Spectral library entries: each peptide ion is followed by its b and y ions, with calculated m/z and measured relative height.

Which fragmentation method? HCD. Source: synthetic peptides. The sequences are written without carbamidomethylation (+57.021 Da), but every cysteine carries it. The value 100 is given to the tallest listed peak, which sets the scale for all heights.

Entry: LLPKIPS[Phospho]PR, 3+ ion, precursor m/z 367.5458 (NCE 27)
175.12(9) [y_1]
227.18(27) [b_2]
268.62(4) [y_4^2+]
272.17(100) [y_2]
389.20(4) [y_6^2+]
437.73(42) [y_7^2+]
439.17(9) [y_3]
452.32(4) [b_4]
536.22(50) [y_4]
649.31(34) [y_5]
777.40(12) [y_6]

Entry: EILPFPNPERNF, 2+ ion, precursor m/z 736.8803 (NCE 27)
166.09(2) [y_1]
243.13(68) [b_2]
280.13(1) [y_2]
356.22(14) [b_3]
436.23(3) [y_3]
437.21(43) [y_7^2+]
453.27(3) [b_4]
510.75(9) [y_8^2+]
559.27(81) [y_9^2+]
600.34(3) [b_5]
615.82(50) [y_10^2+]
662.33(20) [y_5]
776.37(5) [y_6]
873.42(88) [y_7]
1020.49(10) [y_8]
1117.54(100) [y_9]
1193.63(1) [b_10]
1230.63(7) [y_10]

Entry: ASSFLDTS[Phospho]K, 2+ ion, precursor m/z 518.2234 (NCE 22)
147.11(7) [y_1]
159.08(54) [b_2]
246.11(5) [b_3]
314.11(3) [y_2]
322.14(2) [y_5^2+]
393.18(8) [b_4]
395.67(4) [y_6^2+]
415.16(8) [y_3]
439.19(26) [y_7^2+]
482.70(15) [y_8^2+]
506.26(8) [b_5]
530.19(48) [y_4]
621.29(3) [b_6]
643.27(72) [y_5]
790.34(42) [y_6]
877.37(100) [y_7]
964.40(17) [y_8]

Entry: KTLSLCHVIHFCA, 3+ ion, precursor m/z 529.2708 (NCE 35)
230.15(7) [b_2]
250.09(100) [y_2]
343.23(3) [b_3]
397.15(31) [y_3]
420.72(18) [b_7^2+]
430.27(3) [b_4]
442.22(8) [y_7^2+]
470.26(14) [b_8^2+]
522.23(8) [y_8^2+]
526.80(7) [b_9^2+]
534.21(37) [y_4]
543.35(8) [b_5]
578.77(7) [y_9^2+]
595.33(29) [b_10^2+]
622.29(19) [y_10^2+]
647.30(25) [y_5]
668.86(6) [b_11^2+]
678.83(12) [y_11^2+]
703.38(14) [b_6]
729.36(18) [y_12^2+]
746.37(18) [y_6]
840.44(14) [b_7]
883.42(17) [y_7]
939.51(8) [b_8]
1043.45(10) [y_8]
1052.59(18) [b_9]
1156.54(3) [y_9]
1243.57(7) [y_10]

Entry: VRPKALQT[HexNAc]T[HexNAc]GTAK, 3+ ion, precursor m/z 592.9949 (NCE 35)
147.11(53) [y_1]
218.15(62) [y_2]
256.18(100) [b_2]
319.20(24) [y_3]
376.22(33) [y_4]
481.32(17) [b_4]
552.36(14) [b_5]
665.45(21) [b_6]
793.50(44) [b_7]
1097.63(14) [b_8]

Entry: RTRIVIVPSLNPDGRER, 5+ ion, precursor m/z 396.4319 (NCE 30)
175.12(19) [y_1]
207.63(2) [b_3^2+]
243.79(10) [y_6^3+]
259.15(62) [y_4^2+]
264.17(2) [b_4^2+]
304.16(3) [y_2]
313.71(16) [b_5^2+]
316.66(9) [y_5^2+]
365.19(81) [y_6^2+]
370.25(53) [b_6^2+]
380.86(5) [y_10^3+]
419.78(100) [b_7^2+]
422.21(62) [y_7^2+]
468.31(9) [b_8^2+]
478.75(23) [y_8^2+]
511.83(76) [b_9^2+]
517.28(6) [y_4]
522.27(22) [y_9^2+]
568.37(15) [b_10^2+]
570.79(16) [y_10^2+]
625.39(3) [b_11^2+]
729.36(1) [y_6]
739.49(2) [b_6]
838.56(1) [b_7]

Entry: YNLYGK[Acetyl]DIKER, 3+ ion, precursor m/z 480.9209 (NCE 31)
175.12(25) [y_1]
273.17(6) [y_4^2+]
278.11(53) [b_2]
304.16(14) [y_2]
330.69(3) [y_5^2+]
391.20(19) [b_3]
415.74(19) [y_6^2+]
432.26(26) [y_3]
444.25(100) [y_7^2+]
525.78(94) [y_8^2+]
545.34(25) [y_4]
582.32(39) [y_9^2+]
639.35(16) [y_10^2+]
660.37(56) [y_5]
830.47(12) [y_6]
887.49(70) [y_7]
1050.56(24) [y_8]

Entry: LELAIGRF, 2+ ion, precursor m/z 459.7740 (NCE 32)
166.09(9) [y_1]
243.13(59) [b_2]
356.22(7) [b_3]
379.21(24) [y_3]
427.26(1) [b_4]
492.29(33) [y_4]
563.33(59) [y_5]
676.41(100) [y_6]
753.46(1) [b_7]
805.46(23) [y_7]

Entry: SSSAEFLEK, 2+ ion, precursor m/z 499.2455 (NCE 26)
147.11(8) [y_1]
175.07(48) [b_2]
262.10(2) [b_3]
276.16(9) [y_2]
333.14(1) [b_4]
389.24(8) [y_3]
412.21(9) [y_7^2+]
455.73(6) [y_8^2+]
462.18(1) [b_5]
536.31(21) [y_4]
665.35(31) [y_5]
736.39(36) [y_6]
823.42(100) [y_7]
910.45(10) [y_8]

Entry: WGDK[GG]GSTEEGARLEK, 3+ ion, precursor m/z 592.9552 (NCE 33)
147.11(36) [y_1]
244.11(6) [b_2]
276.16(9) [y_2]
337.20(16) [y_6^2+]
359.14(5) [b_3]
389.24(6) [y_3]
401.72(20) [y_7^2+]
466.25(9) [y_8^2+]
516.77(17) [y_9^2+]
560.29(17) [y_10^2+]
588.80(70) [y_11^2+]
601.27(12) [b_4]
616.38(10) [y_5]
658.29(8) [b_5]
673.40(100) [y_6]
694.81(5) [b_12^2+]
709.87(29) [y_12^2+]
745.33(10) [b_6]
767.38(47) [y_13^2+]
795.89(86) [y_14^2+]
802.44(88) [y_7]
815.88(12) [b_14^2+]
846.37(9) [b_7]
931.48(35) [y_8]
975.42(5) [b_8]
1032.53(19) [y_9]
1119.56(14) [y_10]
1176.59(25) [y_11]